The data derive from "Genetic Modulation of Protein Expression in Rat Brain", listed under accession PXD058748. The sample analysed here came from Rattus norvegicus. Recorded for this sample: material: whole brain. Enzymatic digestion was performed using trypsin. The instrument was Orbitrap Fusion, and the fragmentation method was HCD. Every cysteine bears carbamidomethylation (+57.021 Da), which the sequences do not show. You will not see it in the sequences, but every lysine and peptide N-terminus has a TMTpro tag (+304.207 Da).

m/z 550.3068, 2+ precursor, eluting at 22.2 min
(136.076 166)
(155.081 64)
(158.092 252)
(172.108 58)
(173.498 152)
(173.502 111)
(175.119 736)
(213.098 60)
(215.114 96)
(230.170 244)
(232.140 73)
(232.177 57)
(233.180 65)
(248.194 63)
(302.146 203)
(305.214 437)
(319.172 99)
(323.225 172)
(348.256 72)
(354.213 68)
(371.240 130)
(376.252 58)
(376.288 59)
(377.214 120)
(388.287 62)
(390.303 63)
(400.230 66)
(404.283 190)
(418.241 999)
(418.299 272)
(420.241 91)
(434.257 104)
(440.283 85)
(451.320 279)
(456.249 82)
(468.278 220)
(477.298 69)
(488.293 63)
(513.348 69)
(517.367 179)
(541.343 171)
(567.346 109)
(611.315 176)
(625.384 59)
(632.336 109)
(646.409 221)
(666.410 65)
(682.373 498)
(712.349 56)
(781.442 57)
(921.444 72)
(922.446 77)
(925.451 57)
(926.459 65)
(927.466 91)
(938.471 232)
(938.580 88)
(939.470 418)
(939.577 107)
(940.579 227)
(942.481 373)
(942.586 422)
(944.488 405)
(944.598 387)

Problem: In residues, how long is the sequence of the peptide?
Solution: The peptide is 7 residues long.

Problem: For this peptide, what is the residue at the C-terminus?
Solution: Arginine (R)

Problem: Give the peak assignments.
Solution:
* 175.12 = y1
* 232.14 = y2
* 319.17 = y3
* 418.24 = y4
* 632.34 = y6
* 468.28 = b1
* 567.35 = b2
* 682.37 = b3
* 781.44 = b4
* 158.09 = y1-NH3
* 215.11 = y2-NH3
* 302.15 = y3-NH3
* 400.23 = y4-H2O
* 440.28 = a1
* 136.08 = imm Y
* 305.21 = intact tag

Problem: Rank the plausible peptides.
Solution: YVDVSGR
Conf.: very high, 98%

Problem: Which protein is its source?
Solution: Teneurin transmembrane protein 1 (Tenm1, A0ABK0LR19), residues 2103 to 2109.